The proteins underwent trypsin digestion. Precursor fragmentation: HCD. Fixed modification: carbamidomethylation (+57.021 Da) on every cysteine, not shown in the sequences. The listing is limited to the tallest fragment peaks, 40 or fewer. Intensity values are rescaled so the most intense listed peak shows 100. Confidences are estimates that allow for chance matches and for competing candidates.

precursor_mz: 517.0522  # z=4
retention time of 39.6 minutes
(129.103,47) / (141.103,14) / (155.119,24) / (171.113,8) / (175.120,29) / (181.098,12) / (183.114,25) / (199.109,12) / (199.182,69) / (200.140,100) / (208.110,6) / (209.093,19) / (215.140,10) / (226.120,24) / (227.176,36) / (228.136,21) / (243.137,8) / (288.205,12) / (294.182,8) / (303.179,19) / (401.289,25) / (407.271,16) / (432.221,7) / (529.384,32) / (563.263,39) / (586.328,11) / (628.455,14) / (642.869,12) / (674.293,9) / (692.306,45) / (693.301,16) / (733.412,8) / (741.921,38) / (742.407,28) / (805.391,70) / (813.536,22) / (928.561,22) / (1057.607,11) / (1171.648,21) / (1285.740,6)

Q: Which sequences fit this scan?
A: NIINKPTINEDANVKLIR
Match probability: 0.99

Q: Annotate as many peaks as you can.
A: 171.113 (int PT-CO) | 175.120 (y1) | 181.098 (int PT-H2O) | 199.109 (int PT) | 199.182 (int II-CO) | 200.140 (a2) | 215.140 (int TI) | 227.176 (int II) | 228.136 (b2) | 288.205 (y2) | 401.289 (y3) | 407.271 (y7(2+)) | 529.384 (y4) | 586.328 (y10(2+)) | 628.455 (y5) | 642.869 (y11(2+)) | 733.412 (y13-NH3(2+)) | 741.921 (y13(2+)) | 813.536 (y7) | 928.561 (y8) | 1057.607 (y9) | 1171.648 (y10)